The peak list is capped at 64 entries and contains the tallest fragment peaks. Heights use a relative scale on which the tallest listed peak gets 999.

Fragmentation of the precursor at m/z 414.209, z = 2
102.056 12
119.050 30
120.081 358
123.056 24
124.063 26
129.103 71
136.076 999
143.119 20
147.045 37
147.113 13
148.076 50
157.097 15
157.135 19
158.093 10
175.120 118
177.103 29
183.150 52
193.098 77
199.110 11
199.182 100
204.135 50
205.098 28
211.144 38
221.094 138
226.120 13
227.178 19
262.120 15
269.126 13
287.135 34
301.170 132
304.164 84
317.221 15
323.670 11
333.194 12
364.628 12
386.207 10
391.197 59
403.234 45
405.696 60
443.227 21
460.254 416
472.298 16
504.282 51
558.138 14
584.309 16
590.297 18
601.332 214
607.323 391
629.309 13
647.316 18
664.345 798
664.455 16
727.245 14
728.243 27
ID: YGFGVER
Probability: 99%
Modified residues: none
Elemental formula: C38H54N10O11
Monoisotopic mass: 826.3974 Da
Backbone bonds with an ion: 6 of 6
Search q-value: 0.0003
From protein: Riboflavin biosynthesis protein (C3Y92_17335, A0A4P6I4J4)
Location: 146-152
Residues whose order the peaks leave open: none
Fragment assignments: [(102.056, "Imm-E"), (120.081, "Imm-F"), (129.103, "internal GV-CO"), (136.076, "Imm-Y"), (157.097, "internal GV"), (158.093, "y1-NH3"), (175.120, "y1"), (177.103, "internal GF-CO"), (193.098, "a2"), (205.098, "internal GF"), (221.094, "b2"), (262.120, "internal GFG"), (287.135, "y2-NH3"), (304.164, "y2"), (323.670, "y6-H2O++"), (386.207, "y3-NH3"), (403.234, "y3"), (405.696, "parent-NH3++"), (443.227, "y4-NH3"), (460.254, "y4"), (590.297, "y5-NH3"), (607.323, "y5"), (647.316, "y6-NH3"), (664.345, "y6")]

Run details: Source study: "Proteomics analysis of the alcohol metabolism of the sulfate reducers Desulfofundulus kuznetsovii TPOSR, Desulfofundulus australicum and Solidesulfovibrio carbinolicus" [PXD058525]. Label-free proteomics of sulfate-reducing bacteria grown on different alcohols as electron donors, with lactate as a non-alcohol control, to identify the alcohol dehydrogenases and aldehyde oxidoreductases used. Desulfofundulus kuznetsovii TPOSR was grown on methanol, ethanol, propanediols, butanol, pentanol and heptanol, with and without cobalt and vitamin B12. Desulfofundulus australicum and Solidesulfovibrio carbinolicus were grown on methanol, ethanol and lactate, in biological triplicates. Sample details: material: cells; genotype: wild type; treatment: electron donor: methanol; dose: 20 mM; medium: sulfate basal medium with cobalt and vitamin B12; time: mid-exponential phase. Digestion of the proteins employed trypsin. Fragment spectra were generated by HCD and measured on Orbitrap Exploris 480.